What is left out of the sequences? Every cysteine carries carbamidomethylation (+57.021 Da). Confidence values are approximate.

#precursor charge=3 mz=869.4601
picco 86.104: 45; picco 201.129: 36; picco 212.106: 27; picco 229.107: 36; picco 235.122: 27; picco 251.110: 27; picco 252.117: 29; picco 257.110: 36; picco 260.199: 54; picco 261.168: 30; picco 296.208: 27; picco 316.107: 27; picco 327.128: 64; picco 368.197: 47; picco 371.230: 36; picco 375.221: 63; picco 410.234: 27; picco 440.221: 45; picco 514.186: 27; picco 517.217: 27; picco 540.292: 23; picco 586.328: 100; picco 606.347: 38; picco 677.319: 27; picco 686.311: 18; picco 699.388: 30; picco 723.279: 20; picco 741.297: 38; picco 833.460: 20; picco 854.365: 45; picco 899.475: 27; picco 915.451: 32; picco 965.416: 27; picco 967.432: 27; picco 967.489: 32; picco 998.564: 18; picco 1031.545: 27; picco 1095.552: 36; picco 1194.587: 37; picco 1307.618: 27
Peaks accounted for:
260.199	y2
375.221	y3
586.328	y5
741.297	b6
1194.587	b10
723.279	b6-H2O
327.128	internal PND
Likeliest peptide: DM[Oxidation]VQNHLLQVLSLIATDLPNDLK
Estimated confidence: low, 60%

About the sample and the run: Conditions of this sample: organism: Helicobacter pylori. Digestion enzyme: trypsin.